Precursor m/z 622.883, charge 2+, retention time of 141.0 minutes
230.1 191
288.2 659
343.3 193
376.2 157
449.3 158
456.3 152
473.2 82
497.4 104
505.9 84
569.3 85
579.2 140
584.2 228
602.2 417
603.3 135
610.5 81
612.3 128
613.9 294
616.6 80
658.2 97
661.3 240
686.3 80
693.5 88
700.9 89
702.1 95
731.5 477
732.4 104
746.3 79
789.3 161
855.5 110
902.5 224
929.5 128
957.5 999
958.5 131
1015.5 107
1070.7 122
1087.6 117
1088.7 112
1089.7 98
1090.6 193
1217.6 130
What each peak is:
mz,ion
288.2,y2 +LR
661.3,y5 +FPE
789.3,y6 +Q
902.5,y7 +L
343.3,b1 +(tmt)-L
456.3,b2 +L
584.2,b3 +Q
731.5,b4 +F
957.5,b6 +PE
1070.7,b7 +L
929.5,a6
613.9,p-H2O++
732.4,b4 13C
958.5,b6 13C
Top hit: (tmt)-LLQFPELR [near certain]
Molecular formula: C56[13C]4H98N13[15N]O14 | Explained intensity: 56% | Cleavages seen: 6 of 7 | Protein's organism: Homo sapiens | Neutral mass: 1243.751 Da | Residues whose order the peaks leave open: P5-E6

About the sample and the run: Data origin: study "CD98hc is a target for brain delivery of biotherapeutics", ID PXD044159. The sample was taken from Homo sapiens. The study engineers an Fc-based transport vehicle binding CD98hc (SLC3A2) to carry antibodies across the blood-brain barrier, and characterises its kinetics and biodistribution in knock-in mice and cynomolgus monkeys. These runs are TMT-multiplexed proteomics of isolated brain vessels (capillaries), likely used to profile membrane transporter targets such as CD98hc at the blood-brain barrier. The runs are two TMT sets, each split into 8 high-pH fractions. For digestion, trypsin was used. Acquired on Orbitrap Fusion with CID. MS2 resolution: low (0.5 m/z tolerance).